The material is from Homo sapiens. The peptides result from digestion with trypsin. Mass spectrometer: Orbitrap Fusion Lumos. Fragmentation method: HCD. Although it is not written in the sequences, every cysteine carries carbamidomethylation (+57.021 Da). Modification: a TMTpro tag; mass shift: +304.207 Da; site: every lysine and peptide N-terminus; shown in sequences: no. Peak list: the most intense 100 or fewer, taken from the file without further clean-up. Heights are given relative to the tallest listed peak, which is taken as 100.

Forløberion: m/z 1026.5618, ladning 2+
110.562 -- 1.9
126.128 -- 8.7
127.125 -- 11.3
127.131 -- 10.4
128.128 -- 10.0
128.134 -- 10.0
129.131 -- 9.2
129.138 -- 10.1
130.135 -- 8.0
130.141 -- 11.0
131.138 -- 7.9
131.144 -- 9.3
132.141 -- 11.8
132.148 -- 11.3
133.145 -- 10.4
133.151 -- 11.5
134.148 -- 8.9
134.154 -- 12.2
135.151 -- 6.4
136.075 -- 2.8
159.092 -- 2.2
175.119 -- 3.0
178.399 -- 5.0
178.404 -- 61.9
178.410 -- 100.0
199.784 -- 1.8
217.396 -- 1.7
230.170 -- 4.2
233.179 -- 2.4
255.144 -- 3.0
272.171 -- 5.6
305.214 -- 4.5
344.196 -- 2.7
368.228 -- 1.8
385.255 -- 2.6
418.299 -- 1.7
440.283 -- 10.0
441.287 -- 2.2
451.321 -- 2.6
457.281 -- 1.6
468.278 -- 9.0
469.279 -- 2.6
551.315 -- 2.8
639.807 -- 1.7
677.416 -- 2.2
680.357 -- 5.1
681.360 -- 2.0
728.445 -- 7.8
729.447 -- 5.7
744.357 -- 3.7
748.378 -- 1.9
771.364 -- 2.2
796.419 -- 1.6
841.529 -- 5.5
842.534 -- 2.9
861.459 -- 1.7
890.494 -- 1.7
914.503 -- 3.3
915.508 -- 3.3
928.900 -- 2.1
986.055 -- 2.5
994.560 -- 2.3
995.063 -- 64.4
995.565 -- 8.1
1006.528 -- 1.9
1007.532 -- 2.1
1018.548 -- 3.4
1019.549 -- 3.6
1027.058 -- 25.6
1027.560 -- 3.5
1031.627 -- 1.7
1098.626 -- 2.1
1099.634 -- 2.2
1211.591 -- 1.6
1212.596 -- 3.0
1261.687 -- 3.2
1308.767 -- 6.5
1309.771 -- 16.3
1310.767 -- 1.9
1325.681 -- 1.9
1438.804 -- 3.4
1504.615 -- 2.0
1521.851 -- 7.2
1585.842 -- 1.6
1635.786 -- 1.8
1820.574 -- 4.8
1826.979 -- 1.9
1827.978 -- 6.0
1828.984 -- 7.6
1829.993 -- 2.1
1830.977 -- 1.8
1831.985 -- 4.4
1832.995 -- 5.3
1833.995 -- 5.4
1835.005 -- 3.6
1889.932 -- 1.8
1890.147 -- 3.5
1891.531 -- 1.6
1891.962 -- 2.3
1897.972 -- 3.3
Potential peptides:
1. YM(+15.99)EPLQEIPFVIPR (strong)
PTMs: oxidation on M2 | Elemental formula: C90[13C]7H151N19[15N]2O25S | Calculated monoisotopic mass: 2051.1086 Da | Error: +0.2 ppm | Matched intensity: 41% | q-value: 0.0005 | Precursor neutral mass: 2051.109 Da | Residues the ladder does not order: M2-E3, P4-L5, Q6-E7, P9-V11
What each peak is: 175.119 [y(1)], 272.171 [y(2)], 385.255 [y(3)], 728.445 [y(6)], 841.529 [y(7)], 1098.626 [y(9)], 1308.767 [y(11)], 468.278 [b(1)], 744.357 [b(3)], 1211.591 [b(7)], 255.144 [y(2)-NH3], 368.228 [y(3)-NH3], 551.315 [b(2)-CH4SO], 680.357 [b(3)-CH4SO], 890.494 [b(5)-CH4SO], 1018.548 [b(6)-CH4SO], 440.283 [a(1)], 994.560 [parent-CH4SO 2+], 136.075 [Imm-Y], 305.214 [whole tag], 126.128 [reporter ion], 127.125 [reporter ion], 127.131 [reporter ion], 128.128 [reporter ion], 128.134 [reporter ion], 129.131 [reporter ion], 129.138 [reporter ion], 130.135 [reporter ion], 130.141 [reporter ion], 131.138 [reporter ion], 131.144 [reporter ion], 132.141 [reporter ion], 132.148 [reporter ion], 133.145 [reporter ion], 133.151 [reporter ion], 134.148 [reporter ion], 134.154 [reporter ion], 135.151 [reporter ion], 441.287 [a(1) 13C], 469.279 [b(1) 13C], 681.360 [b(3)-CH4SO 13C], 729.447 [y(6) 13C], 842.534 [y(7) 13C], 1019.549 [b(6)-CH4SO 13C], 1099.634 [y(9) 13C]